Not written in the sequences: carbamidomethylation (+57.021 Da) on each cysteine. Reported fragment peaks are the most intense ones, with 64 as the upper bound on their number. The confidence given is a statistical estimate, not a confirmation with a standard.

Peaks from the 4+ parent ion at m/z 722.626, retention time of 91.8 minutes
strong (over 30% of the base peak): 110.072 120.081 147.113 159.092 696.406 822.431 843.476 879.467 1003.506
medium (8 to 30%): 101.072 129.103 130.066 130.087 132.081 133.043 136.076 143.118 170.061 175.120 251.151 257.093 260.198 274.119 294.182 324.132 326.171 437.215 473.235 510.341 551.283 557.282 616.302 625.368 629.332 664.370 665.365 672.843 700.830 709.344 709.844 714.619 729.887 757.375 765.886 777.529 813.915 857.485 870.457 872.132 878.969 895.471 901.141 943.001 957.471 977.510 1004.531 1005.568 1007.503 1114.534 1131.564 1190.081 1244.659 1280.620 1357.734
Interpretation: WSTIDRWPTHHLLIQCFADHILK
Match probability: 99%
PTMs: only the fixed ones
Elemental formula: C134H199N37O33S
Matched intensity: 74%
Bonds covered: 15 of 22
From protein: Ferrochelatase, mitochondrial (FECH, P22830)
Location: 221-243
Assigned peaks: imm. W 159.092, imm. F 120.081, imm. H 110.072, y6+ 696.406, y8+ 1003.506, y1+ 147.113, b14++ M+1 879.467, b13++ 822.431, y7+ 843.476, b12++ 765.886, b14++ 878.969, y1-H2O+ 129.103, b13-NH3++ 813.915, y4+ 510.341, y22+++ 901.141, y2+ 260.198, y1-NH3+ 130.087, y5+ 625.368, b15++ 943.001, imm. C(cam) 133.043, imm. Q 101.072, b11++ M+1 709.844, b11-NH3++ 700.830, b12-NH3++ 757.375, b14-NH3++ 870.457, b11++ 709.344, y9+ 1131.564, y21+++ 872.132, internal-ADHI 437.215, internal-HL 251.151, b7++ 473.235, b10+ 1280.620, y9-NH3+ 1114.534, y11+ 1357.734, b2+ 274.119, y10+ 1244.659, internal-ADH 324.132, y9-H2O++ 557.282

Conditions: The sample under study is from Homo sapiens. Peptides were produced with trypsin as the protease. Method used for fragmentation: HCD.